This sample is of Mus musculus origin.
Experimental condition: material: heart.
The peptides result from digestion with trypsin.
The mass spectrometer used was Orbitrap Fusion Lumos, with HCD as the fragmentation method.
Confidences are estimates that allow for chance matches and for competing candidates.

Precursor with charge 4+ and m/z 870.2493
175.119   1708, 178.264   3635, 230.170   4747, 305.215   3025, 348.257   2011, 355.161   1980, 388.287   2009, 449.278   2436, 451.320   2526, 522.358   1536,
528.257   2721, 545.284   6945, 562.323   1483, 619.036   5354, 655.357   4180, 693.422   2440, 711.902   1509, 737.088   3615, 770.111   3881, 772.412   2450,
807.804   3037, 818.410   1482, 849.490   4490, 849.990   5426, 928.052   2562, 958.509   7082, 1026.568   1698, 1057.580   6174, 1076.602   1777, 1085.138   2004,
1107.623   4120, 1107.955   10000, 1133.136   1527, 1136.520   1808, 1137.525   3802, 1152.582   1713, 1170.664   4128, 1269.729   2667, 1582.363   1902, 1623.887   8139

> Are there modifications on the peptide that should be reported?
Yes, record a TMTpro tag on the N-terminus, a TMTpro tag on K1, carbamidomethylation on C2 and a TMTpro tag on K8.

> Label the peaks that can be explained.
y1 175.119, y4 545.284, y6 772.412, y8 958.509, y9 1057.580, y10 1170.664, y11 1269.729, y14 1623.887, y16++ 1085.138, b2++ 449.278, b4++ 562.323, b6++ 655.357, b7++ 711.902, b8++ 928.052, b8+++ 619.036, b11+++ 737.088, b12+++ 770.111, b13+++ 807.804, y4-NH3 528.257, internal-PQE 355.161, cleaved tag 305.215

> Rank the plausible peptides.
1. [+304.2071]-K[+304.2071]C[+57.0215]PEADLK[+304.2071]PQEVLVSVNIPWSR [99%]

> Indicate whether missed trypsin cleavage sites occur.
Yes, 1: after K1.

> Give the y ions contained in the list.
y1, y4, y6, y8, y9, y10, y11, y14 and y16.